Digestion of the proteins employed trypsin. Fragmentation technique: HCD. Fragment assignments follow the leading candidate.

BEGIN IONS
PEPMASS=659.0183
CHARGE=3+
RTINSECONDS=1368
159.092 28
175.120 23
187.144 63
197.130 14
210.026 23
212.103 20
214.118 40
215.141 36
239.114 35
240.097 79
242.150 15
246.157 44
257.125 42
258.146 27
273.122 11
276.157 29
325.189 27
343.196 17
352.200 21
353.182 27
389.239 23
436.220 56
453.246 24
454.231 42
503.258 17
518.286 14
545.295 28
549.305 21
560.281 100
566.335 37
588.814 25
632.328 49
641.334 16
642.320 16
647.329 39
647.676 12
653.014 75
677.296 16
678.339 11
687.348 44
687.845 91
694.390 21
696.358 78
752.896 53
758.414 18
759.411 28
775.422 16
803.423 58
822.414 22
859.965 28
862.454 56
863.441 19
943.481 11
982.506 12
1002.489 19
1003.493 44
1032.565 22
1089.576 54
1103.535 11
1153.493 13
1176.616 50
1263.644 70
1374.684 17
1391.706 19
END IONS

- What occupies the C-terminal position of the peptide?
  Lysine, symbol K.

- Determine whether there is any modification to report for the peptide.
  Negative.

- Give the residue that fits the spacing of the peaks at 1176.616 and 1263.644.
  With a residue mass of 87.032, serine (S) matches the gap of 87.028.

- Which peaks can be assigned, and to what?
  276.157 y2 | 389.239 y3 | 518.286 y4 | 647.329 y5 | 775.422 y6 | 862.454 y7 | 1032.565 y9 | 1089.576 y10 | 545.295 y10++ | 1176.616 y11 | 588.814 y11++ | 1263.644 y12 | 632.328 y12++ | 1391.706 y13 | 696.358 y13++ | 752.896 y14++ | 803.423 y15++ | 859.965 y16++ | 257.125 b2 | 943.481 b9 | 258.146 y2-H2O | 1374.684 y13-NH3 | 687.348 y13-H2O++ | 687.845 y13-NH3++ | 239.114 b2-H2O | 240.097 b2-NH3 | 352.200 b3-H2O | 353.182 b3-NH3 | 453.246 b4-H2O | 454.231 b4-NH3 | 566.335 b5-H2O | 694.390 b6-H2O | 982.506 b10-H2O | 653.014 p-H2O+++ | 187.144 IT-CO internal | 197.130 IT-H2O internal | 215.141 IT internal | 242.150 QI internal | 325.189 QIT-H2O internal | 343.196 QIT internal

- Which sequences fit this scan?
  QQITIQSSGGLSKEEIEK
Certainty: 99%

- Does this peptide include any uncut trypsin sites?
  The number of missed sites is 1: after K13.

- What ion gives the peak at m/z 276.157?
  The identity of the m/z 276.157 peak is y2: the last 2 residues (EK), charge 1+.

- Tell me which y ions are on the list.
  y2, y3, y4, y5, y6, y7, y9, y10, y11, y12, y13, y14, y15 and y16.